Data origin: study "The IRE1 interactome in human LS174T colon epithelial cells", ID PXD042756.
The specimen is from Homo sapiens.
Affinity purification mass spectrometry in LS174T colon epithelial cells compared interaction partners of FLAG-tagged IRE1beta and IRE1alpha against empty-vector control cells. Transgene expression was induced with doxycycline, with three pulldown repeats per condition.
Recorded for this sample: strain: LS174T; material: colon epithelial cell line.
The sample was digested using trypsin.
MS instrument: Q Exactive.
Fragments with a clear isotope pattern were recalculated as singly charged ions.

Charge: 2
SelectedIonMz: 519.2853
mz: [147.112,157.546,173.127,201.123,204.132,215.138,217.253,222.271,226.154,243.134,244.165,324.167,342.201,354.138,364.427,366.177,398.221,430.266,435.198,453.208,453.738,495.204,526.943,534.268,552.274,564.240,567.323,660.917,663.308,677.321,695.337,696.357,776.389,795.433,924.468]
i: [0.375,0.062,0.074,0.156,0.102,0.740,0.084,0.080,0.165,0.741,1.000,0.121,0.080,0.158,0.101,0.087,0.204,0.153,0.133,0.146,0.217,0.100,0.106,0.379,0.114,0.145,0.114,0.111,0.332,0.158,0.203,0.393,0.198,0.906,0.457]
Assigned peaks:
147.112: y1+ +K
244.165: y2+ +P
430.266: y4+ +SV
567.323: y5+ +H
696.357: y6+ +E
795.433: y7+ +V
398.221: y7++
924.468: y8+ +E
243.134: b2+ +IE
342.201: b3+ +V
695.337: b6+ +EHS
226.154: y2-H2O+
453.738: y8-H2O++
677.321: b6-H2O+
776.389: b7-H2O+
215.138: a2+
324.167: int(HSV)
354.138: int(EHS)
366.177: int(VEH)
453.208: int(VEHS)
Likeliest peptide: IEVEHSVPK
Certainty: 0.99
Error: +0.7 ppm
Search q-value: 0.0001
Taxon: Homo sapiens
Cleavage: one end was not made by the enzyme
Residues whose order the peaks leave open: none